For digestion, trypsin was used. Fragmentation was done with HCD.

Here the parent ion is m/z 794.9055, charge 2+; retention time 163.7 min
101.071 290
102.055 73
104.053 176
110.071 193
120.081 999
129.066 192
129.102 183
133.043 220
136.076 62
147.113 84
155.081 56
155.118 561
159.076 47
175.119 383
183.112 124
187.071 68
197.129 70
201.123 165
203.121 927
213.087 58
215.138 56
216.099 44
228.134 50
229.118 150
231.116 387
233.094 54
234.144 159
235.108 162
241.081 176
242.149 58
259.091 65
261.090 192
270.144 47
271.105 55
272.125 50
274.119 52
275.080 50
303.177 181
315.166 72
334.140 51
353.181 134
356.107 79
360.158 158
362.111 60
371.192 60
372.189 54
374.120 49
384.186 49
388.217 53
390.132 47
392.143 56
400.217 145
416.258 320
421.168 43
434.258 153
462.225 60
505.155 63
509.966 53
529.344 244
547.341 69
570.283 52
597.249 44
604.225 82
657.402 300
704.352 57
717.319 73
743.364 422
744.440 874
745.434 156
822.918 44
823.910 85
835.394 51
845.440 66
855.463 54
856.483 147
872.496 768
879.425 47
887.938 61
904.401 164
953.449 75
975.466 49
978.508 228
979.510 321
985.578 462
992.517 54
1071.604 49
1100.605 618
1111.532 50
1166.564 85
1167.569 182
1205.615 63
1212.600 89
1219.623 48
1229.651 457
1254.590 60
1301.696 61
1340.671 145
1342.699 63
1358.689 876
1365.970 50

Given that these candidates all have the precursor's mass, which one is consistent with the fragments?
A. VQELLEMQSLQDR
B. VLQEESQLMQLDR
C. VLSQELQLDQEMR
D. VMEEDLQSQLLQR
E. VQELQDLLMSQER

Option D.

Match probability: 0.99
Identified fragments: Imm-Q (101.071), Imm-E (102.055), Imm-M (104.053), y1 (175.119), int(DL-CO) (201.123), a2 (203.121), int(QS) (216.099), int(DL) (229.118), b2 (231.116), int(ME-CO) (233.094), int(EE-H2O) (241.081), int(LQ) (242.149), int(EE) (259.091), int(ME) (261.090), y2 (303.177), int(EED-H2O) (356.107), b3 (360.158), int(EED) (374.120), int(MEE) (390.132), y3 (416.258), y4 (529.344), b5 (604.225), y5 (657.402), b6 (717.319), y6 (744.440), y7-NH3 (855.463), y7 (872.496), y8 (985.578), y9 (1100.605), y10 (1229.651), y11-H2O (1340.671), y11 (1358.689)